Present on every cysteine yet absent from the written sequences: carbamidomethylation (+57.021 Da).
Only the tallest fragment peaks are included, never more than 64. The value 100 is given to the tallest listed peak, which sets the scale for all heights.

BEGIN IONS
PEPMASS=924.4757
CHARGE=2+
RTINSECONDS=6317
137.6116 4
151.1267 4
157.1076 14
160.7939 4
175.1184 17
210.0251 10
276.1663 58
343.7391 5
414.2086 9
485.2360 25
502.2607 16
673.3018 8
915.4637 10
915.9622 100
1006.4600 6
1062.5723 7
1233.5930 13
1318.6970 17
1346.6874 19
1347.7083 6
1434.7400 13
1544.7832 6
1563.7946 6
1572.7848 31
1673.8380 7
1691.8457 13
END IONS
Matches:
  RQEQMLYGINIPETR - 0.99
Molecular formula: C79H130N24O25S
Neutral mass: 1846.937 Da
Residues whose order the peaks leave open: Q4-M5, Y7-G8, I9-N10, P12-E13
Peak assignments:
ion	m/z
precursor-17^2	915.9622
y2	276.1663
b13	1572.7848
y4-17	485.2360
b11	1346.6874
y1	175.1184
a11	1318.6970
y4	502.2607
y1-18	157.1076
y14	1691.8457
y12	1434.7400
b10	1233.5930
precursor-18^2	915.4637
b3	414.2086
b5	673.3018
y9	1062.5723
b14	1673.8380
y13	1563.7946
a13	1544.7832
b8	1006.4600

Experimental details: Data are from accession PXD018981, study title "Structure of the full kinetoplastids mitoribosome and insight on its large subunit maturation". Organisms in this study: Leishmania tarentolae and Trypanosoma cruzi cruzi. The digest was prepared with trypsin. For these measurements the instrument was Q Exactive.